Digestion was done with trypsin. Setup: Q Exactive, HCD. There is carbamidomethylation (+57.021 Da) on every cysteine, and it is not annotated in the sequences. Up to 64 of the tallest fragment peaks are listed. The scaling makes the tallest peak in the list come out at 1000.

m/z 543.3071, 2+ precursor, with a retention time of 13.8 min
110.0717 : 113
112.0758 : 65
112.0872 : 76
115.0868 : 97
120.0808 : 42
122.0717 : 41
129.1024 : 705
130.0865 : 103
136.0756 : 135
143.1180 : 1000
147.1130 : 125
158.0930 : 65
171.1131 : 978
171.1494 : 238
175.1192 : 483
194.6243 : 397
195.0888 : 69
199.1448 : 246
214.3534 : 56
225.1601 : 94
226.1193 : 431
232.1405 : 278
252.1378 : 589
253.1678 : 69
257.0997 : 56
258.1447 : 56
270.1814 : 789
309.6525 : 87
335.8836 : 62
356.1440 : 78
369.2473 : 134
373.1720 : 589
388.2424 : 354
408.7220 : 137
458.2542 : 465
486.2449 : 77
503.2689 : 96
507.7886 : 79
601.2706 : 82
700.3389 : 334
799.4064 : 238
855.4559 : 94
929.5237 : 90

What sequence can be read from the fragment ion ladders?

The neutral mass is 1084.600 Da for the 2+ precursor at m/z 543.3071.

y ions: C-terminus first, starting mass water plus a proton (19.018):
y1 175.1192: +156.1014 = R
y2 232.1405: +57.0213 = G
y3 388.2424: +156.1019 = R
y4 503.2689: +115.0265 = D
Last y ion to MH+: 582.34 = a gap of unknown composition

b series read N-terminus first; origin at a proton (1.007):
b2 171.1131: +170.1058 = a gap that may be A + V, or G + L/I (this step gives no order)
b3 270.1814: +99.0683 = V
b4 369.2473: +99.0659 = V

The complement of y 503.2689 lies 214.10 from b 369.2473: a gap that may be D + V (this step gives no order)

The steps fix [gap 170.1058]VV[gap 214.10]DRGR, where a mass stands for residues that they leave open.

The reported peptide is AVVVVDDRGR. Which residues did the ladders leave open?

Gap 170.1058 -> AV (170.106)
Gap 214.10 -> VD (214.095)
Calculated mass 1084.599 Da; observed 1084.600 Da.

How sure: secure
Ion assignments: {"imm. R-NH3": 112.09, "a2": 143.12, "y1-NH3": 158.09, "b2": 171.11, "internal-VV-CO": 171.15, "y1": 175.12, "internal-VV": 199.14, "y2": 232.14, "b3": 270.18, "y5²⁺": 309.65, "b4": 369.25, "y3": 388.24, "y7²⁺": 408.72, "y8²⁺": 458.25, "y4-NH3": 486.24, "y4": 503.27, "y9²⁺": 507.79, "y5-NH3": 601.27, "y6-NH3": 700.34, "y7-NH3": 799.41}